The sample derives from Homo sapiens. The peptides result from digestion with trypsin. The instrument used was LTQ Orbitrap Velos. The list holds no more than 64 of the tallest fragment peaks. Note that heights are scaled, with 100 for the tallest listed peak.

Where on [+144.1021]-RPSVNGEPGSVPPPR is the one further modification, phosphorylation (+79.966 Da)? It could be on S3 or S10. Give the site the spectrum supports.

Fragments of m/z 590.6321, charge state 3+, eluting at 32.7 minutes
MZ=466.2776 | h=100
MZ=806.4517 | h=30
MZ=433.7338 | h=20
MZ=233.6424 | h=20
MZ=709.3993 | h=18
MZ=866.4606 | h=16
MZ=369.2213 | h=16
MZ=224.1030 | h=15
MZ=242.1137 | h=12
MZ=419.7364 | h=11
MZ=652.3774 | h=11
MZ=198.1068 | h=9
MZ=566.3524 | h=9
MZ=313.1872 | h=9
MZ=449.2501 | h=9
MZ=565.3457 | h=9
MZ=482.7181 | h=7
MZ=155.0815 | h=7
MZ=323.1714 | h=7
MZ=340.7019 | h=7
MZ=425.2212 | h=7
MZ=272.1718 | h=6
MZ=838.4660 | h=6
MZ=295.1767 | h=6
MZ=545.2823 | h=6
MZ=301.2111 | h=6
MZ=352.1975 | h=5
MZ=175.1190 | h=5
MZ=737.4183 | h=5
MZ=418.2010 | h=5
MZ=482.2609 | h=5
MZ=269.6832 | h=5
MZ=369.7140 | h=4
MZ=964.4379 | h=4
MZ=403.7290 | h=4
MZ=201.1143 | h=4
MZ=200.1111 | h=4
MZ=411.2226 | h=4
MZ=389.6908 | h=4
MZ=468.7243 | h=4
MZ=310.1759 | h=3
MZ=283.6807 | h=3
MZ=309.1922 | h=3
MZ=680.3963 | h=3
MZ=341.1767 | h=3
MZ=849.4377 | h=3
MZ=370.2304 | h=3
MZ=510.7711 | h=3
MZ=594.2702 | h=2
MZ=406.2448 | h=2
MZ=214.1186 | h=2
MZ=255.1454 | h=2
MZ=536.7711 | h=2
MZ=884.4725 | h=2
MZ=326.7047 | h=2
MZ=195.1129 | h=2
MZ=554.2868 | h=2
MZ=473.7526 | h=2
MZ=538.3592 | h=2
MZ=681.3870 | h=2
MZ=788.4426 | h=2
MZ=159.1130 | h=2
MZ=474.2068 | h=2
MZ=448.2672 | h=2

It is S3, and not S10, that fits y6 at 652.3774, y7 at 709.3993 and y8 at 806.4517. The position is S3, as in [+144.1021]-RPS[+79.9663]VNGEPGSVPPPR.

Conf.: confident
Annotation: 155.08 [internal PG]; 175.12 [y1]; 195.11 [internal PP]; 214.12 [internal VN]; 224.10 [internal PGS-H2O]; 233.64 [y4^2]; 242.11 [internal PGS]; 255.15 [y2-NH3]; 272.17 [y2]; 283.68 [b4-H3PO4^2]; 301.21 [b1]; 340.70 [b5-H3PO4^2]; 341.18 [internal PGSV]; 352.20 [y3-NH3]; 369.22 [y3]; 370.23 [y3 isotope]; 389.69 [b5^2]; 403.73 [y8^2]; 418.20 [b6^2]; 433.73 [b7-H3PO4^2]; 448.27 [y4-H2O]; 449.25 [y4-NH3]; 466.28 [y4]; 474.21 [b7-NH3^2]; 482.26 [b8-H3PO4^2]; 482.72 [b7^2]; 510.77 [b9-H3PO4^2]; 554.29 [b10-H3PO4^2]; 565.35 [y5]; 566.35 [b4-H3PO4]; 594.27 [b10-H2O^2]; 652.38 [y6]; 680.40 [b5-H3PO4]; 709.40 [y7]; 737.42 [b6-H3PO4]; 788.44 [y8-H2O]; 806.45 [y8]; 866.46 [b7-H3PO4]; 964.44 [b7]